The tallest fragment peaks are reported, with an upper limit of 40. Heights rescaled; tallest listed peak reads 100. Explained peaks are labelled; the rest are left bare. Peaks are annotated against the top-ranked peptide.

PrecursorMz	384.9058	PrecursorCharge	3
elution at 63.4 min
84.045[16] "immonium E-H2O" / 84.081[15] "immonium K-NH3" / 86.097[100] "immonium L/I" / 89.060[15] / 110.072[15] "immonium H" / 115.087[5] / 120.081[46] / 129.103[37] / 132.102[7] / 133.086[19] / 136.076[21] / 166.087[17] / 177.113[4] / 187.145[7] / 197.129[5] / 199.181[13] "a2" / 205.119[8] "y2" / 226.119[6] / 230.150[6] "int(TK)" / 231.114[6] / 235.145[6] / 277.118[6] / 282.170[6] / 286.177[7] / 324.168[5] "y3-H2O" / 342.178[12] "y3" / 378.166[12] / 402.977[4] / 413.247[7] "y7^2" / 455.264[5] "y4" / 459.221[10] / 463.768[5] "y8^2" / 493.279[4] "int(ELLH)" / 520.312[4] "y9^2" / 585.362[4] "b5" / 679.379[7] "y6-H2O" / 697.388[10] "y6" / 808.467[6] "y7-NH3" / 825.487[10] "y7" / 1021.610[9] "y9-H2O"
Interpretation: ILTKELLHSV (0.99)
Elemental formula: C53H93N13O15
Error: +3.6 ppm
Intensity explained: 51%
Protein: Phosphatidylinositol-3,5-bisphosphate 3-phosphatase MTMR6 (MTMR6, Q9Y217)
Position in protein: 548-557
Residues the ladder does not order: S9-V10

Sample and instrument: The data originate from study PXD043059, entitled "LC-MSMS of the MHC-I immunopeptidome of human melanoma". The specimen is from Homo sapiens. Recorded for this sample: extract: MHC class I immunoprecipitated peptides. Protease treatment was omitted before the peptides were measured. Analysis was carried out on orbitrap.